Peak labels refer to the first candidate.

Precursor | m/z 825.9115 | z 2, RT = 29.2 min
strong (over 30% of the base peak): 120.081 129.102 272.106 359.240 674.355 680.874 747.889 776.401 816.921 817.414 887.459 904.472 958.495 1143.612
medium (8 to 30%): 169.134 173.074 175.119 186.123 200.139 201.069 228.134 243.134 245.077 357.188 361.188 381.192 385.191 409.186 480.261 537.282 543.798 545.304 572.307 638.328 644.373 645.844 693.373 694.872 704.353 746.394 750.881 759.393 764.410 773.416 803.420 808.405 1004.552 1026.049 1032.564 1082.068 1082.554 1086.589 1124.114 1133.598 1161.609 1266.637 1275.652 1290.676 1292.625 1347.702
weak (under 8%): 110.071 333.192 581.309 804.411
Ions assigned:
1266.64  y10
201.07  b2
272.11  b3
385.19  b4
704.35  b6
803.42  b7
904.47  b8
1032.56  b9
1161.61  b10
581.31  b10^2
1275.65  b11
638.33  b11^2
694.87  b12^2
759.39  b13^2
245.08  y2-H2O
572.31  b10-H2O^2
750.88  b13-NH3^2
173.07  a2
200.14  internal-NL-CO
228.13  internal-NL
243.13  internal-LE
Top hit: [+26.0157]-CAAIYRVTKENLED
Match confidence: 75%
Precursor neutral mass: 1649.808 Da

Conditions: Material from Akkermansia muciniphila ATCC BAA-835 was analysed. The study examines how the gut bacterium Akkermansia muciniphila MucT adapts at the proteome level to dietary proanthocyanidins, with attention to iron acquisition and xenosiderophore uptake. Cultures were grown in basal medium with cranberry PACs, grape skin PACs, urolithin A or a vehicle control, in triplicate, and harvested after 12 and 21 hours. Sample details: strain: MucT (ATCC BAA-835); material: cells; medium: basal medium; treatment: vehicle control; time: 21 h. Protease for the digest: trypsin. Data were collected with HCD fragmentation on Orbitrap Exploris 480.